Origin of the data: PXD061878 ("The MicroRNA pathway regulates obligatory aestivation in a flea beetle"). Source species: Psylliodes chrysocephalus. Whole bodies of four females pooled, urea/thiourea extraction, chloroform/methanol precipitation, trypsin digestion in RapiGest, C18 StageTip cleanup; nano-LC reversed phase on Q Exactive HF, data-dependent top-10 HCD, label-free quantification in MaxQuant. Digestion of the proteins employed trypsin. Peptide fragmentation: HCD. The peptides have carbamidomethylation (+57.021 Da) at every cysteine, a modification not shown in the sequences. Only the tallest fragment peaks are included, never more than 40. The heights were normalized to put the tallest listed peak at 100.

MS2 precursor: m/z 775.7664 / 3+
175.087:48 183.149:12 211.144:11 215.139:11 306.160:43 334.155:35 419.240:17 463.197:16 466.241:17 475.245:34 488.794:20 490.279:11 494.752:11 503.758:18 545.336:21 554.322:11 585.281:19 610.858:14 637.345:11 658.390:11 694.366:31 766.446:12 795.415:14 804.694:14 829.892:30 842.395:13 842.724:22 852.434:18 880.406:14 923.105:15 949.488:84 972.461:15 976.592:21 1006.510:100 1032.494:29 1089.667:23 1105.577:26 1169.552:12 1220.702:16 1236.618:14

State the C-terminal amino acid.
Arginine [R].

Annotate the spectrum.
419.240 y3 +PFR; 490.279 y4 +A; 637.345 y5 +F; 694.366 y6 +G; 795.415 y7 +T; 852.434 y8 +G; 949.488 y9 +P; 475.245 y9²⁺; 1006.510 y10 +G; 503.758 y10²⁺; 1105.577 y11 +V; 1236.618 y12 +M; 211.144 b2 +LP; 766.446 b7; 488.794 b9²⁺ +PI; 1089.667 b10 +I; 545.336 b10²⁺; 1220.702 b11 +M; 610.858 b11²⁺; 466.241 y9-H2O²⁺; 494.752 y10-H2O²⁺; 183.149 a2

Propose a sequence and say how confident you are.
LPTKPQTPIIMVGPGTGFAPFR (very strong, 99%)

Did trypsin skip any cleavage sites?
The peptide contains none.